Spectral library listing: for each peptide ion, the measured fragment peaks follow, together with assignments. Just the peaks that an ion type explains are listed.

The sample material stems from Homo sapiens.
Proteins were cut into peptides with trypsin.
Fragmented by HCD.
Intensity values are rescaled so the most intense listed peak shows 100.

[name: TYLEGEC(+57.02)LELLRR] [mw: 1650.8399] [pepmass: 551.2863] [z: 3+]
#Ion m/z|I [%]|annotation
102.056|11|imm E
112.087|7|imm R-NH3
133.043|9|imm C(cam)
136.076|56|imm Y
158.093|5|y1-NH3
159.077|6|int. EG-CO
175.119|38|y1
187.071|9|int. EG
215.139|14|int. LE-CO
237.123|100|a2
243.134|9|int. LE
265.119|17|b2
300.155|5|int. LEG
480.275|9|y7^2+
540.362|6|y4-NH3
573.308|31|y9^2+
628.826|6|y10-H2O^2+
637.830|18|y10^2+
669.405|11|y5-NH3
694.372|36|y11^2+
775.903|5|y12^2+
782.491|5|y6-NH3
1128.580|5|y9-NH3
END
Est. probability: 99%

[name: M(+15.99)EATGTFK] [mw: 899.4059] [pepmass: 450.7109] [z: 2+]
#Ion m/z|I [%]|annotation
120.081|26|imm F
129.103|69|y1-H2O
130.087|36|y1-NH3
147.113|51|y1
213.088|11|b2-CH4SO
249.091|38|a2
259.074|24|b2-H2O
276.171|7|y2-H2O
277.088|19|b2
284.125|23|b3-CH4SO
294.181|46|y2
348.122|10|b3
418.713|29|p-CH4SO^2+
434.240|26|y4-H2O
535.287|12|y5-H2O
553.301|56|y5
606.330|13|y6-H2O
624.340|100|y6
735.372|14|y7-H2O
753.379|11|y7
END
Est. probability: 99%